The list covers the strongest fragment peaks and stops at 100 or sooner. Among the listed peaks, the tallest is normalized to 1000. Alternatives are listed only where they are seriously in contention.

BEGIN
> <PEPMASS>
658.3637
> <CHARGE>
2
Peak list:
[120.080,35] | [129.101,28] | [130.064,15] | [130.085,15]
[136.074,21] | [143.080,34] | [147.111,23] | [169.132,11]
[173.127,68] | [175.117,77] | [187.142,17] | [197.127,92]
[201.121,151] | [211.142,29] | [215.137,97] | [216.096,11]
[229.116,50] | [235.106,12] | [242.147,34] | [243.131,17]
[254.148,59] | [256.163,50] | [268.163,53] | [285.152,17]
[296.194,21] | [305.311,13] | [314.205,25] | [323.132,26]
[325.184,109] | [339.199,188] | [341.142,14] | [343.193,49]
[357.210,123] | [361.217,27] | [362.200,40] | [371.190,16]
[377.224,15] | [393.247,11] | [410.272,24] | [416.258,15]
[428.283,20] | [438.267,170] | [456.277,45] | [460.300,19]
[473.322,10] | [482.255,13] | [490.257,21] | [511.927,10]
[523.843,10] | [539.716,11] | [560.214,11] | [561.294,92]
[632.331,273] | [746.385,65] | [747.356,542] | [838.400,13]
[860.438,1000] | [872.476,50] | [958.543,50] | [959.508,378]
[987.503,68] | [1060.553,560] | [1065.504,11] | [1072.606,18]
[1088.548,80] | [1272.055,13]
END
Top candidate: AAITVIDAAEVSR (prob. 0.99)
Modified residues: none
Elemental formula: C56H98N16O20
Calculated mass: 1314.7143 Da
Bonds covered: 10 of 12
What each peak is: 175.117 (y1) | 361.217 (y3) | 490.257 (y4) | 561.294 (y5) | 632.331 (y6) | 747.356 (y7) | 860.438 (y8) | 959.508 (y9) | 1060.553 (y10) | 143.080 (b2) | 256.163 (b3) | 357.210 (b4) | 456.277 (b5) | 339.199 (b4-H2O) | 438.267 (b5-H2O) | 428.283 (a5) | 173.127 (internal-TV-CO) | 187.142 (internal-IT-CO) | 197.127 (internal-IT-H2O) | 201.121 (internal-TV) | 215.137 (internal-IT) | 229.116 (internal-ID) | 296.194 (internal-ITV-H2O) | 314.205 (internal-ITV) | 371.190 (internal-IDAA)

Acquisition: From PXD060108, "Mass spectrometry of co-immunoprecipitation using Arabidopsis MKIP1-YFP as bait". Taxon: Arabidopsis thaliana. Conditions of this sample: strain: Col-0; extract: anti-YFP co-immunoprecipitate. Digestion of the proteins employed trypsin. Spectrometer: Q Exactive. These are deconvoluted peaks, so an ion of higher charge, the precursor included, can appear at its 1+ m/z.